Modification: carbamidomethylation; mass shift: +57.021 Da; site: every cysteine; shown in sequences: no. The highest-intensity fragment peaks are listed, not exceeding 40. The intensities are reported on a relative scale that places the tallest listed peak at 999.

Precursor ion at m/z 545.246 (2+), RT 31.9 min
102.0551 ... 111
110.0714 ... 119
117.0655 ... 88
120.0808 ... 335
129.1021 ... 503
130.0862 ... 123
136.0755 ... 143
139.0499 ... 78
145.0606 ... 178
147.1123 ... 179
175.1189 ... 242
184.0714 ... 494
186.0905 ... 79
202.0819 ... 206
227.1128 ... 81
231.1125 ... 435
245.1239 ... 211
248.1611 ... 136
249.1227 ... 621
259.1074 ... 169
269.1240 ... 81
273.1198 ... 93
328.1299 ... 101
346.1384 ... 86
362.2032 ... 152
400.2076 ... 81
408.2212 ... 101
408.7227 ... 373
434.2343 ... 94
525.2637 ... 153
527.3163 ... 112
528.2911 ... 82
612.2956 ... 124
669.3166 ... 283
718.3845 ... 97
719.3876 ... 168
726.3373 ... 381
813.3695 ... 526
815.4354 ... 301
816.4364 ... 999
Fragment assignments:
y1 +K 147.1123
y2 +T 248.1611
y3 +N 362.2032
y4 +Y 525.2637
y5 +S 612.2956
y6 +G 669.3166
y7 +G 726.3373
y8 +S 813.3695
y1-H2O 129.1021
y1-NH3 130.0862
b2-H2O 259.1074
b3-H2O 346.1384
a1 102.0551
a2 249.1227
SGG-H2O internal 184.0714
SGG internal 202.0819
immonium F 120.0808
immonium Y 136.0755
Sequence: EFSGGSYNTK
Certainty: 99%
Modified residues: none
Formula: C47H68N12O18
Theoretical neutral mass: 1088.4775 Da
Share of listed intensity explained: 53%
Bonds covered: 8 of 9
Measured neutral mass: 1088.477 Da
Stretches of unproven order: E1-F2

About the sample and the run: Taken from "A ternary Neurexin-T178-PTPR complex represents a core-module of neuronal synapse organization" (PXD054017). Species in the dataset: Mus musculus and Rattus norvegicus. Sample details: material: brain membrane fraction; treatment: none (input membranes); method: Q Exactive HF-X, HCD top25. Digestion was done with trypsin. These are HCD spectra.